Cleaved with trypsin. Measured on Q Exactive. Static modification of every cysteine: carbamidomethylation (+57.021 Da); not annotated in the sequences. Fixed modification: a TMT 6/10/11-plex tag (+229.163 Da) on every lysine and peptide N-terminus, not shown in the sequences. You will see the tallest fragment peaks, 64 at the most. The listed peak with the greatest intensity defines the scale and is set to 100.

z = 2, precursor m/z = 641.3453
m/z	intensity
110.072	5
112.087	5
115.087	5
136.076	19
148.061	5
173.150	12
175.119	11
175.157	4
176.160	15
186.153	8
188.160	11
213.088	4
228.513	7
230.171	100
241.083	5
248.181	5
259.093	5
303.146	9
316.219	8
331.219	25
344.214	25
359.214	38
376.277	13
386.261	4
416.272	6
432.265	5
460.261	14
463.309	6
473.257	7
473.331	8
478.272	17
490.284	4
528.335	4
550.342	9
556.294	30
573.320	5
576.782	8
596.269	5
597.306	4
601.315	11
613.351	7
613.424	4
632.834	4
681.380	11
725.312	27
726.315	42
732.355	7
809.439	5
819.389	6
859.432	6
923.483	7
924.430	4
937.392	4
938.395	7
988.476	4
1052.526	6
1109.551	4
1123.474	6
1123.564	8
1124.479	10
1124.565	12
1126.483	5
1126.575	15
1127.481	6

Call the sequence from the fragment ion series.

Precursor (2+) at m/z 641.3453: neutral mass 1280.676 Da.

y series, C-terminal end first, starting from the mass of water plus a proton (19.018):
y1 376.277: +357.259 = K(+229.16)
y2 463.309: +87.032 = S
y3 550.342: +87.033 = S
y4 681.380: +131.038 = M
y5 809.439: +128.059 = Q
y6 923.483: +114.044 = N
MH+ minus the last y ion: 358.20 = E with the terminal +229.16

Reading from the N-terminal end, the b series starts at a proton (1.007):
b1 359.214: +358.207 = E with the terminal +229.16
b2 473.257: +114.043 = N
b3 601.315: +128.058 = Q
b4 732.355: +131.040 = M
b5 819.389: +87.034 = S
Taking water and the last b ion from MH+ leaves 444.28 = tentatively K(+229.16) + S, order unknown

The spectrum is assigned to ENQMSSK, calculated mass 1280.680 Da.

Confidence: firm
Labelled peaks: 230.171 = cleaved tag | 331.219 = a1+ | 359.214 = b1+ | 376.277 = y1+ | 463.309 = y2+ | 473.257 = b2+ | 550.342 = y3+ | 573.320 = a3+ | 601.315 = b3+ | 632.834 = p-NH3++ | 681.380 = y4+ | 732.355 = b4+ | 809.439 = y5+ | 819.389 = b5+ | 923.483 = y6+